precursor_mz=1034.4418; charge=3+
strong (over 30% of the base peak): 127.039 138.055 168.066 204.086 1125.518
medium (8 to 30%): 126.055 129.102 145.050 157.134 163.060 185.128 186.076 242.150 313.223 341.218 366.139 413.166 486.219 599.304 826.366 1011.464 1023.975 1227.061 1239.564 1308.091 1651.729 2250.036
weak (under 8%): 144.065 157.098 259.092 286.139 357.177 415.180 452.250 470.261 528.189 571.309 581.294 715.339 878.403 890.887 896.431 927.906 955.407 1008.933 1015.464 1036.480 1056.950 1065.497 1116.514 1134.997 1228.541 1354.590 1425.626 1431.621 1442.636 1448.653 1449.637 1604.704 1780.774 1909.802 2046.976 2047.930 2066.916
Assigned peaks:
  1036.480 y8
  1448.653 y12
  185.128 b2 +AI
  242.150 b3 +G
  341.218 b4 +V
  470.261 b5 +E
  599.304 b6 +E
  896.431 b9 +PEA
  1011.464 b10 +D
  129.102 y1-H2O
  1431.621 y12-NH3
  452.250 b5-H2O
  581.294 b6-H2O
  157.134 a2
  313.223 a4
  571.309 a6
  138.055 HexNAc fragment oxonium
  144.065 HexNAc fragment oxonium
  168.066 HexNAc-2H2O oxonium
  186.076 HexNAc-H2O oxonium
  204.086 HexNAc oxonium
  366.139 HexHexNAc oxonium
  528.189 Hex2HexNAc oxonium
  1023.975 Y0++
  1125.518 Y1++
  1227.061 Y2++
  1308.091 Y3++
  2250.036 Y1
  157.098 GV internal
  259.092 EE internal
  286.139 GVE internal
  413.166 PEAD internal
  415.180 GVEE internal
Candidate sequences:
- AIGVEEPEADPTYYHNN(+1054.37)K	high, 90%
PTMs: an N-glycan of composition HexNAc2Hex4 on N17
Error: +0.2 ppm
Explained intensity: 67%
Bond coverage: 7 of 17
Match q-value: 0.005
Protein's organism: Aspergillus oryzae

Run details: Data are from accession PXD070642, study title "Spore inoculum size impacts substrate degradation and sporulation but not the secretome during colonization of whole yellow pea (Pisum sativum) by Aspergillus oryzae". The study's record names Lathyrus oleraceus and Aspergillus oryzae RIB40. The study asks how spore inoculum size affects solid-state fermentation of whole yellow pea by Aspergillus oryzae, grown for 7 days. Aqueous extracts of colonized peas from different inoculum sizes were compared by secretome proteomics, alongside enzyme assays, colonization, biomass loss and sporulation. Experimental condition: material: aqueous extract of colonized pea; time: 7 days; medium: whole yellow pea (solid-state fermentation). Digestion was done with trypsin. Acquisition was done on Orbitrap Exploris 480.